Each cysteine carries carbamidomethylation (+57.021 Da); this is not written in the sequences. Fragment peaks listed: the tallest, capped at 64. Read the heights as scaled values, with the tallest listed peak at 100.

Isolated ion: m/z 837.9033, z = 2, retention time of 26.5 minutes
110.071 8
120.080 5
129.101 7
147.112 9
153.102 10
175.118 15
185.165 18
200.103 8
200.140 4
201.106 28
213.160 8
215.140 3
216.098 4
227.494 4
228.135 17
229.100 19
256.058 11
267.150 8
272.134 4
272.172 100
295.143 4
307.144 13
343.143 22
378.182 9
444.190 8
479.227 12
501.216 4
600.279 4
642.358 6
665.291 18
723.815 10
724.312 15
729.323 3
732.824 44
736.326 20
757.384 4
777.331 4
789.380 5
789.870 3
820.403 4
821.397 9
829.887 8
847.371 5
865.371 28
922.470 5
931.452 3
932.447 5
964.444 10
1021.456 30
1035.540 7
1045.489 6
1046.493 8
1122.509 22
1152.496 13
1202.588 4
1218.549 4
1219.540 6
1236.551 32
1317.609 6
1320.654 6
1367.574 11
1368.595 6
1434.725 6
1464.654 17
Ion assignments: no assignments
Ranked matches: no peptide assigned

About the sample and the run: The biological material was derived from Bos taurus. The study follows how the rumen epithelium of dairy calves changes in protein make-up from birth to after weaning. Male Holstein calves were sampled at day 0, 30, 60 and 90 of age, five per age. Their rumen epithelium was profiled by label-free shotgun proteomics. Experimental condition: strain: Holstein; material: rumen epithelium. Enzymatic digestion was performed using trypsin. Acquisition details: instrument Q Exactive HF, fragmentation HCD.